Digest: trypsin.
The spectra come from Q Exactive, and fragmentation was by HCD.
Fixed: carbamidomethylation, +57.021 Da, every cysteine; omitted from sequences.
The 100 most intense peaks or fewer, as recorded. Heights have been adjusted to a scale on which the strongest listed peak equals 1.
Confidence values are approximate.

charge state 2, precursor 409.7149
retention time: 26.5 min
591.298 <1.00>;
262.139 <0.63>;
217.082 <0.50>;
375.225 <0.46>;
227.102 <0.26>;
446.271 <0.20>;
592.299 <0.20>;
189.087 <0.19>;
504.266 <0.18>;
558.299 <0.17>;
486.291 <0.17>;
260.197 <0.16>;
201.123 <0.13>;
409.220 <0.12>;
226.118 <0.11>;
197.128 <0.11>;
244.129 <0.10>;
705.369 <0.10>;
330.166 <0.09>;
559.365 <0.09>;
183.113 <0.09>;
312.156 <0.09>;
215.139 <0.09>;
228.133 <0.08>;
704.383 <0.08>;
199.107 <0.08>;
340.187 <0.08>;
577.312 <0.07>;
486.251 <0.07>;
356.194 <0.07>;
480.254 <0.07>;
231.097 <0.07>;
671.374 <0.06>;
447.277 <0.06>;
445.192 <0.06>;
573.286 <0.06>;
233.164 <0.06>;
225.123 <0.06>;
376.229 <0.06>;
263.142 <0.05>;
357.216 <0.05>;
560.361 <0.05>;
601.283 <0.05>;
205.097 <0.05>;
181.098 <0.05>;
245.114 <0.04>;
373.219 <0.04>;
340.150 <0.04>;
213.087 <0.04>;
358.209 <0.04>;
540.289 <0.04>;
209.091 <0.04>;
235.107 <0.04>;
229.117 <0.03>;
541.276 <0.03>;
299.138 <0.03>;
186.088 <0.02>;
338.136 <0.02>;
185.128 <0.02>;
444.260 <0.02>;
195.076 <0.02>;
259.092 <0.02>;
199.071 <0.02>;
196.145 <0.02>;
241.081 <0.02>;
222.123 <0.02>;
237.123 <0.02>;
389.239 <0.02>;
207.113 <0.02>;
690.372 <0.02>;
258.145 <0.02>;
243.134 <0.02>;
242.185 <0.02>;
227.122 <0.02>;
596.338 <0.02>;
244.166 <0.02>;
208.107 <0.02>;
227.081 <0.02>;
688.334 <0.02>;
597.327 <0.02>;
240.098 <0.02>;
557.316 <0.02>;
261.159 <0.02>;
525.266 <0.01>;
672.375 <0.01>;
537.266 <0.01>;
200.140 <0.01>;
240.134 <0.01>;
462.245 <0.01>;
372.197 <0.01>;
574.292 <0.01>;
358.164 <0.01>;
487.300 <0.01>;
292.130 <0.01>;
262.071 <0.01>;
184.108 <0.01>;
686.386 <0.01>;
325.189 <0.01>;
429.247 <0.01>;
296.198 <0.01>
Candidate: GGLSELDK
Conf.: very strong, 99%
Modifications: none
Calculated mass: 817.4181 Da
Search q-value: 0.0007
Precursor neutral mass: 817.415 Da
Labelled peaks:
| m/z | ion |
|---|---|
| 262.14 | y2 +DK |
| 375.23 | y3 +L |
| 504.27 | y4 +E |
| 591.30 | y5 +S |
| 704.38 | y6 +L |
| 228.13 | b3 +GGL |
| 244.13 | y2-H2O |
| 245.11 | y2-NH3 |
| 357.22 | y3-H2O |
| 486.25 | y4-H2O |
| 573.29 | y5-H2O |
| 372.20 | y7-H2O++ |
| 200.14 | a3 |
| 240.13 | internal GLS-H2O |
| 258.15 | internal GLS |
| 312.16 | internal LSE-H2O |
| 330.17 | internal LSE |
| 340.15 | internal ELD-H2O |
| 358.16 | internal ELD |
| 445.19 | internal SELD |
| 263.14 | y2 isotope |
| 376.23 | y3 isotope |
| 574.29 | y5-H2O isotope |
| 592.30 | y5 isotope |